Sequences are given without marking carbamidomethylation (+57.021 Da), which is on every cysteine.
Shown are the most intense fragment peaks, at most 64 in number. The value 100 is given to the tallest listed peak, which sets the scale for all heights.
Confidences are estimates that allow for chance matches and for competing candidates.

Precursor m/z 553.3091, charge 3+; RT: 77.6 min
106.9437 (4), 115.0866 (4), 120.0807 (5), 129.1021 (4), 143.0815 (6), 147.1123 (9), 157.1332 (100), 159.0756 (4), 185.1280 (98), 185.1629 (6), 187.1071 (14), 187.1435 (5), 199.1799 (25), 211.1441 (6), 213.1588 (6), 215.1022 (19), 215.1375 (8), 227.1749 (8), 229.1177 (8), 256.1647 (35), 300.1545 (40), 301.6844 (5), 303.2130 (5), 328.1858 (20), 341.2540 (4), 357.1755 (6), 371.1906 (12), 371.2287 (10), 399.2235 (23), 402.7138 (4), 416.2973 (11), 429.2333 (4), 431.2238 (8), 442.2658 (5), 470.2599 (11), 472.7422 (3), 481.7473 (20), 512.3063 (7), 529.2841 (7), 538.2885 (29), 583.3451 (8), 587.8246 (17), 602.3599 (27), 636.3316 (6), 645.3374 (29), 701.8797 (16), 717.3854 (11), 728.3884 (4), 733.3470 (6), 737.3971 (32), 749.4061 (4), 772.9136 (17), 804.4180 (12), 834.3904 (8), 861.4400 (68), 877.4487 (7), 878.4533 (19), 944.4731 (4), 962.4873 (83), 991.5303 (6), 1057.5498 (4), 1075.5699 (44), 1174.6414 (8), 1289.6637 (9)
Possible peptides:
- LAALDVLTGSDGEIRK (99%)
Mods: none | Formula: C71H124N20O25 | Mass error: +0.5 ppm | Backbone bonds with an ion: 14 of 15 | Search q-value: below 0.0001 | From protein: Peroxidase (AXG93_2632s1070, A0A176VWY9) | Organism: Marchantia polymorpha
Matched peaks: int AA-CO (115.0866); y1-H2O (129.1021); int AA (143.0815); y1 (147.1123); a2 (157.1332); int TG (159.0756); b2 (185.1280); int VL-CO (185.1629); int DV-CO (187.1071); int LT-CO (187.1435); int VL (213.1588); int DV (215.1022); int LT (215.1375); int LD (229.1177); b3 (256.1647); int ALD (300.1545); y5 2+ (301.6844); y2 (303.2130); int LDV (328.1858); int AALD (371.1906); int VLTG (371.2287); int ALDV (399.2235); y7 2+ (402.7138); y3 (416.2973); int DVLT (429.2333); y8 2+ (431.2238); y9-H2O 2+ (472.7422); y9 2+ (481.7473); y10-H2O 2+ (529.2841); y10 2+ (538.2885); b6 (583.3451); y11 2+ (587.8246); y5 (602.3599); y12-H2O 2+ (636.3316); y12 2+ (645.3374); y13 2+ (701.8797); y6 (717.3854); y14-H2O 2+ (728.3884); y14 2+ (737.3971); y15 2+ (772.9136); y7 (804.4180); y8 (861.4400); y9-H2O (944.4731); y9 (962.4873); y10 (1075.5699); y11 (1174.6414); y12 (1289.6637)

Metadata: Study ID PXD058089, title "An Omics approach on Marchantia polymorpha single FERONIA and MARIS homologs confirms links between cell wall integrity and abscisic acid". Organism of origin: Marchantia polymorpha. Conditions of this sample: run type: fraction series; material: thallus with rhizoids; pooled conditions: Tak-1, Tak-2, Mpfer-1, Mpmri-1; extract: strong cation exchange fractionation; fraction: SCX fraction 8. The peptides come from proteins digested with trypsin. Run on Q Exactive Plus, fragmented with HCD.